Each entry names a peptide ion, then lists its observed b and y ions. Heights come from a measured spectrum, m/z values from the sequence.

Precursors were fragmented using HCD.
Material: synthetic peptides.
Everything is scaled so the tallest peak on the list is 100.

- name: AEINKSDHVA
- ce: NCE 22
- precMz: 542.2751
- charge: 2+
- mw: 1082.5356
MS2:
189.123,20 [y2]
201.087,38 [b2]
314.171,9 [b3]
442.235,53 [y8(2+)]
448.217,84 [b8(2+)]
497.751,100 [b9(2+)]
506.757,26 [y9(2+)]
528.241,9 [y5]
758.368,11 [b7]
770.379,32 [y7]
883.463,18 [y8]
895.427,45 [b8]

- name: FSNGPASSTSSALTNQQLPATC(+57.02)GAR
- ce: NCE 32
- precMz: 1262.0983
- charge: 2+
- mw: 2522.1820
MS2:
175.119,7 [y1]
303.178,6 [y3]
463.208,7 [y4]
564.256,7 [y5]
574.262,2 [b6]
635.293,3 [y6]
732.346,100 [y7]
845.430,19 [y8]
973.488,12 [y9]
1101.547,9 [y10]
1215.590,12 [y11]
1316.638,19 [y12]
1429.722,8 [y13]
1500.759,6 [y14]
1550.708,2 [b16]
1587.791,8 [y15]
1674.823,8 [y16]
1775.870,6 [y17]
1862.902,4 [y18]
1949.935,4 [y19]

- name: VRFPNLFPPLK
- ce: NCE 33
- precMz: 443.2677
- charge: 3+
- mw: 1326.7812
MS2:
147.113,9 [y1]
202.126,1 [b3(2+)]
227.655,10 [y4(2+)]
250.653,1 [b4(2+)]
256.177,7 [b2]
260.197,6 [y2]
301.189,1 [y5(2+)]
307.674,7 [b5(2+)]
357.250,30 [y3]
364.216,3 [b6(2+)]
403.245,15 [b3]
454.302,100 [y4]
536.813,1 [y9(2+)]
601.371,11 [y5]
614.341,58 [b5]
714.455,2 [y6]
727.425,36 [b6]
828.498,1 [y7]
874.493,2 [b7]

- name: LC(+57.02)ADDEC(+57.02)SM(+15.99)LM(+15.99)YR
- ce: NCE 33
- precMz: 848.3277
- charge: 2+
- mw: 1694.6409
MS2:
175.119,19 [y1]
274.122,100 [b2]
338.182,37 [y2]
345.159,16 [b3]
460.186,11 [b4]
485.218,30 [y3]
496.704,3 [y7(2+)]
561.225,1 [y8(2+)]
575.213,7 [b5]
598.302,23 [y4]
676.252,3 [y10(2+)]
704.256,2 [b6]
711.770,1 [y11(2+)]
745.337,10 [y5]
791.786,4 [y12(2+)]
832.369,28 [y6]
951.318,1 [b8]
992.400,33 [y7]
1098.354,2 [b9]
1121.442,17 [y8]
1211.438,1 [b10]
1236.469,15 [y9]
1351.496,19 [y10]
1422.533,26 [y11]
1582.564,1 [y12]